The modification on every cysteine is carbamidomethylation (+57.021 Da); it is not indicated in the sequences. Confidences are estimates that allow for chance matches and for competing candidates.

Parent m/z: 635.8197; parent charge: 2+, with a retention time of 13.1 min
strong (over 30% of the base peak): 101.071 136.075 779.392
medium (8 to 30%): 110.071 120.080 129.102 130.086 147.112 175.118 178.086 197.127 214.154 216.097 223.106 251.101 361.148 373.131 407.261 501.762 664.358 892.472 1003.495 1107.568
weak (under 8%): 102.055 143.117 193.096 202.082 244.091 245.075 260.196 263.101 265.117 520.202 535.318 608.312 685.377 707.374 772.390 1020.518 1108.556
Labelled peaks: 147.11 [y1], 260.20 [y2], 407.26 [y3], 535.32 [y4], 664.36 [y5], 779.39 [y6], 892.47 [y7], 1020.52 [y8], 1107.57 [y9], 251.10 [b2], 129.10 [y1-H2O], 130.09 [y1-NH3], 1003.50 [y8-NH3], 501.76 [y8-H2O²⁺], 361.15 [b3-H2O], 223.11 [a2], 216.10 [internal SQ], 245.08 [internal DE], 373.13 [internal DEQ], 520.20 [internal DEQF], 101.07 [immonium Q], 102.06 [immonium E], 120.08 [immonium F], 136.08 [immonium Y]
ID: YSQIDEQFLK - 0.99
Molecular formula: C58H87N13O19; Theoretical neutral mass: 1269.6241 Da; Share of listed intensity explained: 80%; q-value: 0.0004; Protein match: Dynamin-like protein A (dlpA, Q55F94); Neutral mass: 1269.625 Da

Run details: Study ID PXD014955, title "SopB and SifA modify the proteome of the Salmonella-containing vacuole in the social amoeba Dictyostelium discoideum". The study covers Dictyostelium discoideum and Salmonella enterica subsp. enterica serovar Typhimurium str. 14028S. Sample conditions: fraction: gel slice 3. Digestion was done with trypsin. Spectra were acquired by HCD fragmentation; the instrument was Q Exactive.